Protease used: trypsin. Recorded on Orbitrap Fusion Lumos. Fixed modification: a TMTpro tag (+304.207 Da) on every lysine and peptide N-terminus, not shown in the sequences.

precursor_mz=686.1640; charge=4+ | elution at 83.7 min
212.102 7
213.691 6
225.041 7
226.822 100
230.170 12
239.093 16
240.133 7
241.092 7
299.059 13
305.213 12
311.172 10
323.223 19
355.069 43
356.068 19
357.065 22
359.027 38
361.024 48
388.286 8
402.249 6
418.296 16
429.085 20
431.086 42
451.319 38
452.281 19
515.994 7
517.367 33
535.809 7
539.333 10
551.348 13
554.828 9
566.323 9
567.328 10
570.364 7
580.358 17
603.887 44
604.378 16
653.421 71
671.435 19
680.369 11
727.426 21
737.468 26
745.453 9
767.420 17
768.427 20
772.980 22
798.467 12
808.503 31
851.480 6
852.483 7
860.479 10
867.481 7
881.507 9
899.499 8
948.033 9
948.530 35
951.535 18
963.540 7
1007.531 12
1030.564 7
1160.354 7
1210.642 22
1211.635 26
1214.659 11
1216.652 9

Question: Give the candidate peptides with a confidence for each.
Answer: KLNIEVPAAAVQTAFQ(deam)K
Estimated confidence: almost certain, 99%

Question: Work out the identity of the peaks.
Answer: 240.133 internal PAA | 305.213 whole tag | 311.172 internal PAAA | 451.319 y1 | 554.828 y7-H2O++ | 580.358 y2 | 603.887 b5++ | 653.421 b6++ | 727.426 y3 | 737.468 b8++ | 768.427 y12++ | 772.980 b9++ | 798.467 y4 | 808.503 b10++ | 881.507 y5-H2O | 899.499 y5